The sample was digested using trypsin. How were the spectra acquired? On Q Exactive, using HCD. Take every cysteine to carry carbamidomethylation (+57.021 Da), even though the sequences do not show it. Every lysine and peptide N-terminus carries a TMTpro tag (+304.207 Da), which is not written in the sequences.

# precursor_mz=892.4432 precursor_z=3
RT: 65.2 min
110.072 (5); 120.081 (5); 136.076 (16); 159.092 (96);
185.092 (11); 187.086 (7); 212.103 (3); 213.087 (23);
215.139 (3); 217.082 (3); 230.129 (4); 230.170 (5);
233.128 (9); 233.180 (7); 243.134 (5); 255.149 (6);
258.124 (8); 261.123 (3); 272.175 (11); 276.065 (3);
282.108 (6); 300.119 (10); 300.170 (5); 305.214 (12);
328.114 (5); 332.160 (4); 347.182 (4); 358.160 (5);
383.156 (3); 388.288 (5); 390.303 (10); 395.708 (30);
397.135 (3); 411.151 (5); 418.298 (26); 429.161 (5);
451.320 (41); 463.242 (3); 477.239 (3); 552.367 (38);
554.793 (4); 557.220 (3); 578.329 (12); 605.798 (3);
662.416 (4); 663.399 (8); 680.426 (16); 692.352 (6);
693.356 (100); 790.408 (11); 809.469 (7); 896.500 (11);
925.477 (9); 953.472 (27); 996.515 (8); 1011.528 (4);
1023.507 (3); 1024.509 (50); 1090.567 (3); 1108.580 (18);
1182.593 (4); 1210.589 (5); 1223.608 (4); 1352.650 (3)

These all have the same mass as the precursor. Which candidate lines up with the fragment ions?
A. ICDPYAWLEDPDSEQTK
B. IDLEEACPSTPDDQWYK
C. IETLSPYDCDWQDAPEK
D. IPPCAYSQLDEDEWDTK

A.

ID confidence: confident, 99%
Ions assigned: 136.08 is imm. Y, 159.09 is imm. W, 185.09 is internal DP-CO, 213.09 is internal DP, 215.14 is internal LE-CO, 217.08 is internal SE, 230.13 is internal AW-CO, 233.13 is internal PY-CO, 243.13 is internal LE, 258.12 is internal AW, 261.12 is internal PY, 272.18 is internal WL-CO, 276.07 is internal CD, 282.11 is internal PDS-H2O, 300.12 is internal PDS, 300.17 is internal WL, 305.21 is intact tag, 328.11 is internal DPD, 332.16 is internal PYA, 358.16 is internal LED, 390.30 is a1, 418.30 is b1, 429.16 is internal PDSE, 451.32 is y1, 552.37 is y2, 554.79 is y7(2+), 557.22 is internal PDSEQ, 578.33 is b2, 662.42 is y3-H2O, 663.40 is y3-NH3, 680.43 is y3, 693.36 is b3, 790.41 is b4, 809.47 is y4, 896.50 is y5, 925.48 is a5, 953.47 is b5, 996.52 is a6, 1011.53 is y6, 1024.51 is b6, 1090.57 is y7-H2O, 1108.58 is y7, 1182.59 is a7, 1210.59 is b7, 1223.61 is y8, 1352.65 is y9